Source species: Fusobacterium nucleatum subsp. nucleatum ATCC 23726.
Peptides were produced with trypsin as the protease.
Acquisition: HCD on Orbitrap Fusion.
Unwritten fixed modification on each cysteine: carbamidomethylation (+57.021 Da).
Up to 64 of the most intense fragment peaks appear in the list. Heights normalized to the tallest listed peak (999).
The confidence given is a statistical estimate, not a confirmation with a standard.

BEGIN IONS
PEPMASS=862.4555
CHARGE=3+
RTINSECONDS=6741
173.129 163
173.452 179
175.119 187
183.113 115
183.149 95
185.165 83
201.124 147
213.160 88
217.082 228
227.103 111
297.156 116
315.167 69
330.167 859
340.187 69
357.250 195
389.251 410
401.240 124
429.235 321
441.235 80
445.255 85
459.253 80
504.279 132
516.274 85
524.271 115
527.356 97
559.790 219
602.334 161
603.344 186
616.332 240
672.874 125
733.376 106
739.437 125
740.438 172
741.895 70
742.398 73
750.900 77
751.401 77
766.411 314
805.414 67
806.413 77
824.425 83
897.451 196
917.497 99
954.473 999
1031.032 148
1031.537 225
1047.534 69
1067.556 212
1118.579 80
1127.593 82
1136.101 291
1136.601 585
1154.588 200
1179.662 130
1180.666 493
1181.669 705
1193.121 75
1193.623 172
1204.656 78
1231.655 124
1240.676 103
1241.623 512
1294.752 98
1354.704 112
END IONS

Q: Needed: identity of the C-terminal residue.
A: Arginine, written R.

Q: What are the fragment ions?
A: 175.12 y1 +R, 389.25 y3 +TL, 504.28 y4 +D, 603.34 y5 +V, 766.41 y6 +Y, 897.45 y7 +M, 954.47 y8 +G, 1067.56 y9 +L, 1154.59 y10 +S, 1241.62 y11 +S, 1354.70 y12 +I, 1031.03 y19^2, 1136.10 y21^2 +PI, 1193.12 y22^2 +N, 201.12 b2 +VT, 315.17 b3 +N, 1047.53 b10, 524.27 b10^2, 1118.58 b11 +A, 559.79 b11^2, 1231.66 b12 +L, 616.33 b12^2, 672.87 b13^2 +I, 1127.59 y21-NH3^2, 183.11 b2-H2O, 297.16 b3-H2O, 750.90 b15-H2O^2, 173.13 a2, 401.24 internal LISS, 751.40 b15-H2O^2 13C, 1031.54 y19^2 13C, 1136.60 y21^2 13C, 1193.62 y22^2 13C

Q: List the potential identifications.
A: VTNPIGHRGDALISSLGMYVDTLR
Confidence in the match: 99%
Not ruled out: none
Likely co-fragmented peptide: TDLVIPELTPDGLPLK (2+, m/z 861.00): 217.08 b2, 330.17 b3, 357.25 y3, 429.24 b4, 527.36 y5, 739.44 y7, 1179.66 y11